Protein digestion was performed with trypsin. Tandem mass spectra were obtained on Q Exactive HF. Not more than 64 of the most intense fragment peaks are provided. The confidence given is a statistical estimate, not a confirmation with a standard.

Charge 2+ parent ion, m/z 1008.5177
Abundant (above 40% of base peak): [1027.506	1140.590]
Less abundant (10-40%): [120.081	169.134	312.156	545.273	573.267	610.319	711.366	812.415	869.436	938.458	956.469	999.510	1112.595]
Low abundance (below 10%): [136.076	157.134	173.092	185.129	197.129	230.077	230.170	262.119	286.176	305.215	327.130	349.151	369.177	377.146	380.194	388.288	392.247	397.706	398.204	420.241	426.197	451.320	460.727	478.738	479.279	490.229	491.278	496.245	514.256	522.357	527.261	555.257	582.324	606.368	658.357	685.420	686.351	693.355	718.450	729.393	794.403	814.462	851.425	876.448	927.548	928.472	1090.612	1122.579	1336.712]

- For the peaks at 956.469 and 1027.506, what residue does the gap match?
  A gap of 71.037 fits alanine (A), residue mass 71.037.

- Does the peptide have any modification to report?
  Yes, this peptide carries a TMTpro tag on the N-terminus.

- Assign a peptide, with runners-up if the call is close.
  {"(+304.21)-SSMTTGSALPVDGGFLAT": "99%"}

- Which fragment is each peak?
  * 120.08 = imm F
* 157.13 = int AL-CO
* 169.13 = int PV-CO
* 173.09 = y(2)-H2O+
* 185.13 = int AL
* 197.13 = int PV
* 230.08 = int DGG
* 262.12 = int GGF
* 286.18 = y(3)-H2O+
* 305.22 = cleaved tag
* 312.16 = int PVD
* 369.18 = int PVDG
* 377.15 = int DGGF
* 392.25 = b(1)+
* 426.20 = int PVDGG
* 479.28 = b(2)+
* 573.27 = int PVDGGF
* 582.32 = a(3)+
* 610.32 = b(3)+
* 693.36 = b(4)-H2O+
* 711.37 = b(4)+
* 794.40 = b(5)-H2O+
* 812.42 = b(5)+
* 851.43 = b(6)-H2O+
* 869.44 = b(6)+
* 876.45 = y(9)+
* 928.47 = a(7)+
* 938.46 = b(7)-H2O+
* 956.47 = b(7)+
* 999.51 = parent-H2O++
* 1027.51 = b(8)+
* 1112.60 = a(9)+
* 1122.58 = b(9)-H2O+
* 1140.59 = b(9)+
* 1336.71 = b(11)+